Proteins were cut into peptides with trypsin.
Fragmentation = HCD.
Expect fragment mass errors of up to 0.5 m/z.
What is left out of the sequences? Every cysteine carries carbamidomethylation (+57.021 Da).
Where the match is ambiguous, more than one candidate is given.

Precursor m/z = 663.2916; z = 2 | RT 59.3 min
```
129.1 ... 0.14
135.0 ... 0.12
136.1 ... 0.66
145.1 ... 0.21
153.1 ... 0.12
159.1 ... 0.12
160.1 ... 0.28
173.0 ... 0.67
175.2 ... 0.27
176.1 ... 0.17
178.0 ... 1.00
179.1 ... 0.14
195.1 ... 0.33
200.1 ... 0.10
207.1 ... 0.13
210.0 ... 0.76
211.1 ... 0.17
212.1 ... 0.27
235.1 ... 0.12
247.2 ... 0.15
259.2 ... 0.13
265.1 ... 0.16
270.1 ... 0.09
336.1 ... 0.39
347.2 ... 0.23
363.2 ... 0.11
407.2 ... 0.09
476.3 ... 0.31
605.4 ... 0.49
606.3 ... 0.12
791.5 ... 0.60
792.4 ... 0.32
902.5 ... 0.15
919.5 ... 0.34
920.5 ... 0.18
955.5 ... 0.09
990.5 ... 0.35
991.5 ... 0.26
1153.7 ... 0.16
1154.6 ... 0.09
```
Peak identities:
- b_1, 173.0
- immonium Y, 136.1
- y_6, 791.5
- y_5, 605.4
- b_2, 336.1
- y_8, 990.5
- y_7, 919.5
- y_6 M+1, 792.4
- y_4, 476.3
- y_1, 175.2
- y_8 M+1, 991.5
- y_3, 347.2
- a_1, 145.1
- y_7 M+1, 920.5
- y_9, 1153.7
- y_7-NH3, 902.5
- y_2-NH3, 259.2
- y_5 M+1, 606.3
- immonium W, 159.1
- y_9 M+1, 1154.6
- b_3, 407.2
Call: (carb)-EYAQWEEATR, 90%
Chemical formula: C57H80N16O21; Precursor error: +0.2 ppm; Intensity explained: 58%; Observed mass: 1324.569 Da; Residues the ladder does not order: A8-T9